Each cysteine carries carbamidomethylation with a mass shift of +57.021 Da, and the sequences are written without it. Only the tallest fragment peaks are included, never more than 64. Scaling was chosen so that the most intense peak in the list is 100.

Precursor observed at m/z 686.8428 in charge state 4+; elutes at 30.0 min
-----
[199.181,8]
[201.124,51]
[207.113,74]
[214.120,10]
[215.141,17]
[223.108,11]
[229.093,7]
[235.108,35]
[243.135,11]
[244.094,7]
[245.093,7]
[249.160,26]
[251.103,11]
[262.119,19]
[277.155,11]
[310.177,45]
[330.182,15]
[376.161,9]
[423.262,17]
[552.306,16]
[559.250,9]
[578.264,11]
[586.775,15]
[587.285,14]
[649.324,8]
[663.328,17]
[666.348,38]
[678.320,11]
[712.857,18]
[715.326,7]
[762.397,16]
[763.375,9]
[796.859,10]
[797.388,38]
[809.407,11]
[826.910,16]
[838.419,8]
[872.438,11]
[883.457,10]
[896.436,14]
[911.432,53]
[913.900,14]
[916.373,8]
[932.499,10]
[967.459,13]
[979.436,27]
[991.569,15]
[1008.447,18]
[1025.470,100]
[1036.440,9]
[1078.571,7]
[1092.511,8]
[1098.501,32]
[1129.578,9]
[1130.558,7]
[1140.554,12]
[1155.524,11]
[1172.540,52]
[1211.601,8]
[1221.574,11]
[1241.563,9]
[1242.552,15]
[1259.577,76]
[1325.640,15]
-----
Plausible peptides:
* KYDLENSELEVVSCSPVDKEYIK, 90%
Calculated mass: 2743.3262 Da
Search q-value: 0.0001
Observed mass: 2743.342 Da
Residues the ladder does not order: K1-E5, S7-E8, S13-C14, S15-K19, Y21-K23
Annotation:
-----
[199.181,8] [?]
[201.124,51] [?]
[207.113,74] [?]
[214.120,10] [?]
[215.141,17] [?]
[223.108,11] [?]
[229.093,7] [?]
[235.108,35] [?]
[243.135,11] [?]
[244.094,7] [?]
[245.093,7] [?]
[249.160,26] [?]
[251.103,11] [?]
[262.119,19] [?]
[277.155,11] [?]
[310.177,45] [?]
[330.182,15] [?]
[376.161,9] [?]
[423.262,17] [y3]
[552.306,16] [y4]
[559.250,9] [?]
[578.264,11] [?]
[586.775,15] [?]
[587.285,14] [?]
[649.324,8] [b5]
[663.328,17] [y11 2+]
[666.348,38] [?]
[678.320,11] [?]
[712.857,18] [y12 2+]
[715.326,7] [?]
[762.397,16] [y13 2+]
[763.375,9] [b6]
[796.859,10] [?]
[797.388,38] [?]
[809.407,11] [?]
[826.910,16] [y14 2+]
[838.419,8] [?]
[872.438,11] [?]
[883.457,10] [y15 2+]
[896.436,14] [?]
[911.432,53] [?]
[913.900,14] [?]
[916.373,8] [?]
[932.499,10] [?]
[967.459,13] [?]
[979.436,27] [b8]
[991.569,15] [?]
[1008.447,18] [?]
[1025.470,100] [?]
[1036.440,9] [?]
[1078.571,7] [y9]
[1092.511,8] [b9]
[1098.501,32] [?]
[1129.578,9] [?]
[1130.558,7] [?]
[1140.554,12] [?]
[1155.524,11] [?]
[1172.540,52] [?]
[1211.601,8] [?]
[1221.574,11] [b10]
[1241.563,9] [?]
[1242.552,15] [?]
[1259.577,76] [?]
[1325.640,15] [y11]
-----

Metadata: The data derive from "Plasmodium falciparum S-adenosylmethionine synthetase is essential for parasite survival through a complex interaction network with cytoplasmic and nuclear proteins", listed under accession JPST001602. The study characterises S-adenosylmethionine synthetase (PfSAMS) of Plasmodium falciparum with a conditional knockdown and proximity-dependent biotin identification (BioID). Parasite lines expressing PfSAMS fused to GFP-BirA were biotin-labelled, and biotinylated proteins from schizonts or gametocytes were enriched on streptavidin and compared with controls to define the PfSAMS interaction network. The sample: organism: Plasmodium falciparum; strain: NF54; extract: streptavidin pull-down of biotinylated proteins; method: nanoLC-MS/MS Orbitrap Exploris 480 DDA positive mode. Enzyme: trypsin. The peptide ions were fragmented by HCD.